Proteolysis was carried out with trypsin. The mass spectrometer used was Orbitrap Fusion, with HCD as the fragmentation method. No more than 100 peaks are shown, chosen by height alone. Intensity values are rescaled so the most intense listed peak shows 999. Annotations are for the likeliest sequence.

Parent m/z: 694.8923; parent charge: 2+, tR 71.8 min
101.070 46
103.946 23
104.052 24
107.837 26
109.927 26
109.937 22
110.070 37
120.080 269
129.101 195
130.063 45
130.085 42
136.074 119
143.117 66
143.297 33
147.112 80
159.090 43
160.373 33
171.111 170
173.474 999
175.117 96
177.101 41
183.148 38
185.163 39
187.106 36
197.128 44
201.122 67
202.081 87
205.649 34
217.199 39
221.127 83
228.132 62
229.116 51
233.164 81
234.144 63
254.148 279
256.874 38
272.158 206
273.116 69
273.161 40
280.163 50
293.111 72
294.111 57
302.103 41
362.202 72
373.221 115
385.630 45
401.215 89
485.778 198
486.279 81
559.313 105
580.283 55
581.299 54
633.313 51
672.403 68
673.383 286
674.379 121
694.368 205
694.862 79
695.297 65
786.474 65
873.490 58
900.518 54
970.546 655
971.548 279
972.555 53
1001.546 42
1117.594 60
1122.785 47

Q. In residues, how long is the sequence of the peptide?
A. The peptide has 13 residues.

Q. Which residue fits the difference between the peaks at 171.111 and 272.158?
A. Delta = 101.047; match: threonine (T) (residue mass 101.048).

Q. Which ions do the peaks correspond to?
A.
* 970.55 = y(9)
* 673.38 = y(6)
* 254.15 = b(3)-H2O
* 971.55 = y(9) iso1
* 120.08 = imm(F)
* 272.16 = b(3)
* 485.78 = y(9)^2+
* 129.10 = y(1)-H2O
* 171.11 = b(2)
* 559.31 = y(10)^2+
* 401.22 = b(4)-H2O
* 486.28 = y(9)^2+ iso1
* 147.11 = y(1)
* 362.20 = y(3)
* 201.12 = SL internal
* 143.12 = a(2)
* 786.47 = y(7)
* 234.14 = y(2)
* 873.49 = y(8)
* 972.56 = y(9) iso2
* 101.07 = imm(Q)
* 130.09 = y(1)-NH3
* 273.16 = b(3) iso1

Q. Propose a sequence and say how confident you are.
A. VATFPSLPTIQSK
P(correct): 99%

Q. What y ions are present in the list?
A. y1, y2, y3, y6, y7, y8, y9 and y10.

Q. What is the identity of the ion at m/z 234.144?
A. Identity of m/z 234.144: y(2) - the last 2 residues (SK), charge 1+.

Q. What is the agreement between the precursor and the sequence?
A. The deviation from the calculated m/z of 694.8928 is -0.8 ppm.